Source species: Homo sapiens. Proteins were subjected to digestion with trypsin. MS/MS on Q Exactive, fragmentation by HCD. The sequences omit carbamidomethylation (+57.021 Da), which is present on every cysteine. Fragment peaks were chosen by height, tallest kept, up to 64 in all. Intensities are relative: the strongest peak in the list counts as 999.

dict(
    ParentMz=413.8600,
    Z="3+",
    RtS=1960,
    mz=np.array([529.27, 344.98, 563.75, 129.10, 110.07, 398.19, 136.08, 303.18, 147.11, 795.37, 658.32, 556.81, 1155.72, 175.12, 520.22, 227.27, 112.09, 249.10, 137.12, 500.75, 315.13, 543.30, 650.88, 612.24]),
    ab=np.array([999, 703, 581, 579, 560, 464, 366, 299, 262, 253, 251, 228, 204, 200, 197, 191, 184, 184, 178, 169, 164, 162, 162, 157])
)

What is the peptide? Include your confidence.
LSDEHEPEQR
Match probability: 99%

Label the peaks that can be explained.
y1 = 175.12; y2 = 303.18; y4 = 529.27; y5 = 658.32; y6 = 795.37; y6++ = 398.19; y8++ = 520.22; y9++ = 563.75; immonium H = 110.07; immonium R-NH3 = 112.09

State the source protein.
Lariat debranching enzyme (DBR1, Q9UK59), residues 513 to 522.

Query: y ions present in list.
y1, y2, y4, y5, y6, y8 and y9.

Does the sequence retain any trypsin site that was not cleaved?
It has none.